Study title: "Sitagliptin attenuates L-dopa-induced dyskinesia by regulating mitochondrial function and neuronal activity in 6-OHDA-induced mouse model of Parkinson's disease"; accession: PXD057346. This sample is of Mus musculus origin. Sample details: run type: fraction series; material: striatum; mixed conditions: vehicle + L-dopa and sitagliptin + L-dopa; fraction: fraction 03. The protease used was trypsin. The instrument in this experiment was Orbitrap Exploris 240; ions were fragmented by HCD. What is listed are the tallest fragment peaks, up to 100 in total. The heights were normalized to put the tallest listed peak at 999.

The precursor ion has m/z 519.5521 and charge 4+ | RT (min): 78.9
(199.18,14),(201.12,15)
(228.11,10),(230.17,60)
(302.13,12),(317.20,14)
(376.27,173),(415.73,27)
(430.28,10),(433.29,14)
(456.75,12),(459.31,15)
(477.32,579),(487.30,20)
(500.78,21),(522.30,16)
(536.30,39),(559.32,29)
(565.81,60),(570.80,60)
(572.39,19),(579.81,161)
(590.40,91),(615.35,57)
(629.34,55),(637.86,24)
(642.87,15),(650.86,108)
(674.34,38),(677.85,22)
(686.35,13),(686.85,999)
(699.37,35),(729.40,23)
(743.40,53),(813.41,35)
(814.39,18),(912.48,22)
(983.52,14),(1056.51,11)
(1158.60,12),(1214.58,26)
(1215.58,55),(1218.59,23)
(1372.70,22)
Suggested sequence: [TMT6plex]-SLEDRVAASVDLITK[TMT6plex]
Assignment confidence: very high
Modifications: a TMT 6/10/11-plex tag on the N-terminus and a TMT 6/10/11-plex tag on K15
Elemental formula: C85[13C]8H161N21[15N]2O29
Calculated monoisotopic mass: 2074.2040 Da
Share of listed intensity explained: 82%
Bonds covered: 13 of 14
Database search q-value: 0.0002
Source protein: Fatty acid synthase (Fasn, P19096)
Precursor neutral mass: 2074.179 Da
Fragment matches: {"tag ion": 230.17, "internal SVD": 302.13, "b1": 317.20, "y1": 376.27, "b5++": 415.73, "b2": 430.28, "b6-NH3++": 456.75, "y2-H2O": 459.31, "y2": 477.32, "b7++": 500.78, "b8++": 536.30, "b3": 559.32, "b9-H2O++": 570.80, "y3-H2O": 572.39, "b9++": 579.81, "y3": 590.40, "b10++": 629.34, "b4": 674.34, "b11-H2O++": 677.85, "b11++": 686.85, "b12++": 743.40, "b5-NH3": 813.41, "b6-NH3": 912.48, "b7-NH3": 983.52, "b9": 1158.60, "b11": 1372.70}